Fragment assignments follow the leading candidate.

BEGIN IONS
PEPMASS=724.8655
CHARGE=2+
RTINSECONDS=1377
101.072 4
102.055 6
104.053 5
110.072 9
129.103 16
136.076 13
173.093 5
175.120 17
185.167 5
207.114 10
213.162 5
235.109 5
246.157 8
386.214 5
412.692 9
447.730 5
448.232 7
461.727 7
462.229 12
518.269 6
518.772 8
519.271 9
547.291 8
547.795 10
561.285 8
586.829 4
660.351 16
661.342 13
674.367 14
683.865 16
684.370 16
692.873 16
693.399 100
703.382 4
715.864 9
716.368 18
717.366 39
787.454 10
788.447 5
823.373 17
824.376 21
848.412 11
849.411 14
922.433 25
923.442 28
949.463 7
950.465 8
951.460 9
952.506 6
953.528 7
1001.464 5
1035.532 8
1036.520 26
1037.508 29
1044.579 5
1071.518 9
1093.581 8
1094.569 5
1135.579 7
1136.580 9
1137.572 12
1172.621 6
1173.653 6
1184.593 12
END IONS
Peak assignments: 716.368 = p-NH3^2+, 175.120 = y1, 660.351 = y11^2+, 692.873 = p-CH4SO^2+, 674.367 = y5, 787.454 = y6, 715.864 = p-H2O^2+, 246.157 = y2, 561.285 = y4, 102.055 = a1, 1044.579 = y8, 104.053 = immonium M, 586.829 = y10^2+
Suggested sequence: EM(+15.99)GAEKLLWEAR - high
Elemental formula: C63H101N17O20S
Calculated monoisotopic mass: 1447.7130 Da
Precursor mass error: +2.4 ppm
Explained intensity: 17%
Backbone bonds with an ion: 8 of 11
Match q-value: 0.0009
Protein match: ATPase associated with various cellular activities AAA 5 (DEACI_0222, A0A8S0X701)
Location: 277-288
Protein's organism: Acididesulfobacillus acetoxydans
Measured neutral mass: 1447.716 Da
Further peaks fit a co-eluting peptide: TGAGHGVDQVLVSTMGGSQVNR (3+), giving 717.366 = y7, 823.373 = b9, 848.412 = y8, 949.463 = y9, 1035.532 = b11

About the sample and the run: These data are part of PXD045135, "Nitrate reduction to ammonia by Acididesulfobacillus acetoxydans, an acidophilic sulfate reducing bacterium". Sample from Acididesulfobacillus acetoxydans. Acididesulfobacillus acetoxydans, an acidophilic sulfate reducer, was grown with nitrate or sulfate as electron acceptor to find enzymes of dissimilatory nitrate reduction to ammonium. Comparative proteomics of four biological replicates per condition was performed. Sample conditions: strain: DSM 29876; material: cells; medium: anoxic basal medium with glycerol and yeast extract; time: mid-exponential phase; treatment: nitrate as electron acceptor (20 mM nitrate). Cleaved with trypsin. Setup: Orbitrap Exploris 480, HCD.